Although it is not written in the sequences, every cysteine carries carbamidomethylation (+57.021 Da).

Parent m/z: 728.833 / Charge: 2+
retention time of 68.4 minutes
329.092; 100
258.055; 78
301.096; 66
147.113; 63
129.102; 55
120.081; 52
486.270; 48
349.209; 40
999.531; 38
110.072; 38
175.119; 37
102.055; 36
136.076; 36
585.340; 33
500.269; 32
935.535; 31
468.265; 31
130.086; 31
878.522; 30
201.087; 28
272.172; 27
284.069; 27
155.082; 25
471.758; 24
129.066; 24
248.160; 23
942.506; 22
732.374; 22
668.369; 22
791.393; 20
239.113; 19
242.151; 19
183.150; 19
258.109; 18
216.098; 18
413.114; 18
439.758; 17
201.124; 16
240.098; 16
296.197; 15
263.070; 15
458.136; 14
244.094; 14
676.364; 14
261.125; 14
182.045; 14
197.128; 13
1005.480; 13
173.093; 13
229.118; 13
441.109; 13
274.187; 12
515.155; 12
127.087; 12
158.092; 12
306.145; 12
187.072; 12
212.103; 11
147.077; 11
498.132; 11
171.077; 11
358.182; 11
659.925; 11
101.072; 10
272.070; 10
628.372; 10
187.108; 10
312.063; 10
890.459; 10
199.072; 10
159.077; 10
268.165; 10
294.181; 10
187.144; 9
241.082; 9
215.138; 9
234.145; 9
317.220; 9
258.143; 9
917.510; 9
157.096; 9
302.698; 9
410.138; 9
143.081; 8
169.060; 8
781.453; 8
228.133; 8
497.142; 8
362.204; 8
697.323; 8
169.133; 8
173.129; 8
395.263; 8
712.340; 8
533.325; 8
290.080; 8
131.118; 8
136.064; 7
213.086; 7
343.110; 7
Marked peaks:
147.11,y1 +K
248.16,y2 +T
349.21,y3 +T
486.27,y4 +H
585.34,y5 +V
732.37,y6 +M[Oxidation]
942.51,y8 +PL
471.76,y8++
999.53,y9 +G
500.27,y9++
258.06,b2 +CN[Ammonia-loss]
329.09,b3 +A
458.14,b4 +E
515.16,b5 +G
129.10,y1-H2O
130.09,y1-NH3
668.37,y6-CH4SO
781.45,y7-CH4SO
439.76,y8-CH4SO++
935.54,y9-CH4SO
312.06,b3-NH3
441.11,b4-NH3
497.14,b5-H2O
498.13,b5-NH3
301.10,a3
240.10,int(AEG-H2O)
258.11,int(AEG)
268.17,int(GPL)
358.18,int(PLM[Oxidation])
102.06,immonium E
110.07,immonium H
Peptide call: CN[Ammonia-loss]AEGPLM[Oxidation]VHTTK [favoured]
Neutral mass: 1455.651 Da

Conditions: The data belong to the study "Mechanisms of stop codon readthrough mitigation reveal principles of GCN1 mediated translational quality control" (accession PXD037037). The study's record names Caenorhabditis elegans and Homo sapiens. Protease: trypsin. Instrument: Q Exactive HF; fragmentation: HCD.